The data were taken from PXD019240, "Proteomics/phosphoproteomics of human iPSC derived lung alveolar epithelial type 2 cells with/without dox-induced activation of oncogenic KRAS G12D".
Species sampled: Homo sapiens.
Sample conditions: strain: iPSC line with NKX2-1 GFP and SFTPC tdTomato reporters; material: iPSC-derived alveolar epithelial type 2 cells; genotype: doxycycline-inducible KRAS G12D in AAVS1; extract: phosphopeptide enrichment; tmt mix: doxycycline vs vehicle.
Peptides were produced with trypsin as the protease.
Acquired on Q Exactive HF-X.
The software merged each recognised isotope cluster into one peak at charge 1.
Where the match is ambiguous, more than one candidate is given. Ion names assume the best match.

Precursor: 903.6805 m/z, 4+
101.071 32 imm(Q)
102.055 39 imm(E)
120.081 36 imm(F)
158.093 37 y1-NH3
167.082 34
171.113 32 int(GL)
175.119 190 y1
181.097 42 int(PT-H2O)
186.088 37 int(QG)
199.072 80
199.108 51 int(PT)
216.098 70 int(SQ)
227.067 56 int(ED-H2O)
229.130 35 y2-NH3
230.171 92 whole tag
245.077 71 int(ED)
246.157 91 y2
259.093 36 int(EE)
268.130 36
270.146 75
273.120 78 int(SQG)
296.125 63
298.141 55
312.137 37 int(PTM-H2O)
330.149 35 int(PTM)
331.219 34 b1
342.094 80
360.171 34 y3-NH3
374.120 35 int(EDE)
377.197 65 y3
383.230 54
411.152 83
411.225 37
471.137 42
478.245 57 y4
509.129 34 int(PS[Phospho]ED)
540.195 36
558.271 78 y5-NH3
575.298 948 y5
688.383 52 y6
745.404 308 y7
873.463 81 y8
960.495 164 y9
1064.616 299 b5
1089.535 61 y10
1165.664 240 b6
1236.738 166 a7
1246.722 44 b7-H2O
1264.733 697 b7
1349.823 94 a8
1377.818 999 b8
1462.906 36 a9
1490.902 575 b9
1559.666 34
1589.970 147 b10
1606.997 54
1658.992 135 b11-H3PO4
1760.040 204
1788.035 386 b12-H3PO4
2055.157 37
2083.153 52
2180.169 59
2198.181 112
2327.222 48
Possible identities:
  [TMT6plex]-TFNK[TMT6plex]DTVIIVS[Phospho]EPS[Phospho]EDEESQGLPTMAR	near certain
Modified residues: a TMT 6/10/11-plex tag on the N-terminus, a TMT 6/10/11-plex tag on K4, phosphorylation on S11 and phosphorylation on S14 | Calculated mass: 3610.6921 Da | Precursor error: +0.2 ppm | Backbone bonds with an ion: 17 of 26 | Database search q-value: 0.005 | Source protein: SWI/SNF-related matrix-associated actin-dependent regulator of chromatin subfamily A containing DEAD/H box 1 (SMARCAD1, Q9H4L7) | Taxon: Homo sapiens | Order not shown by the fragments: F2-D5, S11-E17